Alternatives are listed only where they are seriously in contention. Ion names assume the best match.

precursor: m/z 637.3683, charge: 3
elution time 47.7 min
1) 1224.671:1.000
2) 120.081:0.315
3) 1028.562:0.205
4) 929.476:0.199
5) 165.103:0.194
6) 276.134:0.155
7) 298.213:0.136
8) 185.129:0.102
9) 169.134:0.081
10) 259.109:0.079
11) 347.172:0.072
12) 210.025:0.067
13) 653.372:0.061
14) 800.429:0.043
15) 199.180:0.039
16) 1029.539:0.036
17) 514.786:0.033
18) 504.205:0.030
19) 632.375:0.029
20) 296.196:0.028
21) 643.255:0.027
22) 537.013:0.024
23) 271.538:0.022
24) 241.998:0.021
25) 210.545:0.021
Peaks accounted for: 653.37 y5, 800.43 y6 +F, 929.48 y7 +E, 1028.56 y8 +V, 514.79 y8++, 1224.67 y10 +PV, 276.13 b2 +FQ, 347.17 b3 +A, 259.11 b2-NH3, 185.13 AL internal, 296.20 PVV internal, 298.21 ALL internal, 120.08 Imm-F
ID: FQALLLPVVEFLEHVR
Reliability: 90%
Also possible: none found
Formula: C92H144N22O22
Calculated monoisotopic mass: 1909.0826 Da
Precursor error: +0.3 ppm
Share of listed intensity explained: 80%
Cleavages seen: 7 of 15
Observed mass: 1909.083 Da
Order not fixed by the main ion series: F1-Q2, P7-V8, L12-R16

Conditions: The biological source of the sample is Acanthamoeba castellanii str. Neff. Proteomic identification of cyst wall proteins of Acanthamoeba castellanii from purified mature cyst walls. Biological replicates were digested in solution or in gel with trypsin or chymotrypsin and analysed by LC-MS/MS to identify lectin families. Protease: trypsin.